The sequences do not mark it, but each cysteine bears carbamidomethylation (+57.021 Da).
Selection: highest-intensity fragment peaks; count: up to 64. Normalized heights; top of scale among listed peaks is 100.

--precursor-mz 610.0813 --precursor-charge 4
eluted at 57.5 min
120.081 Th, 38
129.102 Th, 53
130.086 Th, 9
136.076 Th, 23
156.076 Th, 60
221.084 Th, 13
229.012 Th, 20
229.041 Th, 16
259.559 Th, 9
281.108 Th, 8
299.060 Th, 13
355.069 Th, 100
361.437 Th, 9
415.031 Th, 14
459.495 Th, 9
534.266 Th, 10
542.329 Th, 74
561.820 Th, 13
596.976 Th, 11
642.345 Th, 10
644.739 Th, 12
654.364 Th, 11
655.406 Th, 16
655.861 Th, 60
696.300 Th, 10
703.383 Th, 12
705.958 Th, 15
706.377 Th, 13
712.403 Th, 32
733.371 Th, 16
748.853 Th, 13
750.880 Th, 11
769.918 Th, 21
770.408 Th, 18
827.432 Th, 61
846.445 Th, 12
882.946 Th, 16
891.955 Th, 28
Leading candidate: KQVSVLEDDLSQTRAIKEQLH (probable)
Precursor error: -0.5 ppm | Intensity explained: 49% | Backbone bonds with an ion: 9 of 20 | Protein match: Nuclear distribution protein nudE-like 1 (NDEL1, Q9GZM8) | Location: 92-112 | Species: Homo sapiens
What each peak is:
120.081 Th, 38 "b2-H2O 2+"
129.102 Th, 53 "n/a"
130.086 Th, 9 "n/a"
136.076 Th, 23 "n/a"
156.076 Th, 60 "y1"
221.084 Th, 13 "n/a"
229.012 Th, 20 "n/a"
229.041 Th, 16 "n/a"
259.559 Th, 9 "n/a"
281.108 Th, 8 "n/a"
299.060 Th, 13 "n/a"
355.069 Th, 100 "n/a"
361.437 Th, 9 "n/a"
415.031 Th, 14 "n/a"
459.495 Th, 9 "n/a"
534.266 Th, 10 "n/a"
542.329 Th, 74 "b5"
561.820 Th, 13 "n/a"
596.976 Th, 11 "n/a"
642.345 Th, 10 "n/a"
644.739 Th, 12 "n/a"
654.364 Th, 11 "y5"
655.406 Th, 16 "b6"
655.861 Th, 60 "y11 2+"
696.300 Th, 10 "n/a"
703.383 Th, 12 "n/a"
705.958 Th, 15 "n/a"
706.377 Th, 13 "n/a"
712.403 Th, 32 "y12 2+"
733.371 Th, 16 "n/a"
748.853 Th, 13 "n/a"
750.880 Th, 11 "n/a"
769.918 Th, 21 "y13 2+"
770.408 Th, 18 "y20 3+"
827.432 Th, 61 "y14 2+"
846.445 Th, 12 "n/a"
882.946 Th, 16 "y15-H2O 2+"
891.955 Th, 28 "y15 2+"

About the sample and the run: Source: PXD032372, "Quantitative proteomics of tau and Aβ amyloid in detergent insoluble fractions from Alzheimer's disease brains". Origin (species): Homo sapiens. Recorded for this sample: material: frontal cortex; clinical group: Alzheimer's disease. enzyme=Lys-N. Instrument: Orbitrap Eclipse, HCD.